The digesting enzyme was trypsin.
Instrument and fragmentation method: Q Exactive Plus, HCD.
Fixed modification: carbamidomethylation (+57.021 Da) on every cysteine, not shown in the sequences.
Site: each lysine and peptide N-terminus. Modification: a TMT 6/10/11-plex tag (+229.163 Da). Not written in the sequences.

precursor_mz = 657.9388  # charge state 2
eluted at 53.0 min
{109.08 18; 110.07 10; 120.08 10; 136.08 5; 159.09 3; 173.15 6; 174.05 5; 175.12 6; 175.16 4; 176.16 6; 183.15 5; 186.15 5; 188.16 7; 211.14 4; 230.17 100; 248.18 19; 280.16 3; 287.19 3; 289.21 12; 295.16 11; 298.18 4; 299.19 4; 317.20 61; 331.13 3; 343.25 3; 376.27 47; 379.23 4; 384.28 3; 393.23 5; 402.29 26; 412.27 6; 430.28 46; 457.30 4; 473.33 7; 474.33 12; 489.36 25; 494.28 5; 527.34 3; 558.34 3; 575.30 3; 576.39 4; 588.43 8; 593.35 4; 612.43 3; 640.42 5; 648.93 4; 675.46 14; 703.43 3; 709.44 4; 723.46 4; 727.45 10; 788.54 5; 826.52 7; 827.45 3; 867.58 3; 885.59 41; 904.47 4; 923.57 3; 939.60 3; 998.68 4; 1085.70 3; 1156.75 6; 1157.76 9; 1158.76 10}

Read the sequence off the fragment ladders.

The precursor is at m/z 657.9388, its charge is 2+, and its neutral mass is 1313.863 Da.

y series, read from the C-terminus, beginning at water plus a proton (19.018):
y1 376.27: +357.25 = K(+229.16)
y2 489.36: +113.09 = L/I
y3 588.43: +99.07 = V
y4 675.46: +87.03 = S
y5 788.54: +113.08 = L/I
y6 885.59: +97.05 = P
y7 998.68: +113.09 = L/I
From the final y ion to the full peptide (MH+): 316.19 = S with the terminal +229.16

Starting from a proton (1.007), the b series reads from the N-terminus:
b1 317.20: +316.19 = S with the terminal +229.16
b2 430.28: +113.08 = L/I
b3 527.34: +97.06 = P
b4 640.42: +113.08 = L/I
b5 727.45: +87.03 = S
b6 826.52: +99.07 = V
b7 939.60: +113.08 = L/I
Delta (MH+ - H2O - last b): 357.26 = K(+229.16)

Sequence matched: SLPLSVLK (theoretical mass 1313.869 Da). The steps do not tell L from I, so the letters chosen there are not shown by the ladders.

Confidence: 0.99
Annotation:
376.27 → y1 +K
489.36 → y2 +L
588.43 → y3 +V
675.46 → y4 +S
788.54 → y5 +L
885.59 → y6 +P
998.68 → y7 +L
317.20 → b1 +S
430.28 → b2 +L
527.34 → b3 +P
640.42 → b4 +L
727.45 → b5 +S
826.52 → b6 +V
939.60 → b7 +L
867.58 → y6-H2O
412.27 → b2-H2O
709.44 → b5-H2O
289.21 → a1
402.29 → a2
612.43 → a4
648.93 → prec-H2O^2+
183.15 → internal-LP-CO
211.14 → internal-LP
280.16 → internal-PLS-H2O
298.18 → internal-PLS
230.17 → cleaved tag